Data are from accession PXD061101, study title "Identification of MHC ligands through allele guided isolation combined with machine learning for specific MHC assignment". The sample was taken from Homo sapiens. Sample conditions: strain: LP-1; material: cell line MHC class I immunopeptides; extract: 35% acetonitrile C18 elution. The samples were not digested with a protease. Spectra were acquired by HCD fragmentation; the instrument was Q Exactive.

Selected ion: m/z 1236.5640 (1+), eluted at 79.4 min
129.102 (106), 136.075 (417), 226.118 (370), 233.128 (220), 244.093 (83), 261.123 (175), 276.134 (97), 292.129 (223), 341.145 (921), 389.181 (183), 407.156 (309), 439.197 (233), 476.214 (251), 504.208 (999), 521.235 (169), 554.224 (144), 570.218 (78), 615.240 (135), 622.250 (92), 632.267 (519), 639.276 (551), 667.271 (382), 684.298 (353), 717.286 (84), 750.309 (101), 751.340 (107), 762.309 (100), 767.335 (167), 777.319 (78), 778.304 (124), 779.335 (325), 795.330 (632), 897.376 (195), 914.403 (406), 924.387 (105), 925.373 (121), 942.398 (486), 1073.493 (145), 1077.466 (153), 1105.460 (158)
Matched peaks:
- 1073.493: y(8)
- 261.123: b(2) +YP
- 389.181: b(3) +Q
- 504.208: b(4) +D
- 667.271: b(5) +Y
- 795.330: b(6) +Q
- 942.398: b(7) +F
- 1105.460: b(8) +Y
- 777.319: b(6)-H2O
- 778.304: b(6)-NH3
- 924.387: b(7)-H2O
- 925.373: b(7)-NH3
- 233.128: a(2)
- 476.214: a(4)
- 639.276: a(5)
- 767.335: a(6)
- 914.403: a(7)
- 1077.466: a(8)
- 226.118: internal PQ
- 244.093: internal QD
- 276.134: internal QF
- 292.129: internal YQ
- 341.145: internal PQD
- 407.156: internal QDY
- 439.197: internal YQF
- 554.224: internal DYQF
- 632.267: internal PQDYQ
- 779.335: internal PQDYQF
- 136.075: imm. Y
Leading candidate: YPQDYQFYI
Confidence: 90%
Could also be: none
Elemental formula: C61H77N11O17
Monoisotopic mass: 1235.5499 Da
Precursor mass error: +5.5 ppm
Bond coverage: 8 of 8
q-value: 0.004
From protein: Translocon-associated protein subunit alpha (SSR1, P43307)
Organism: Homo sapiens
Order taken from the database: none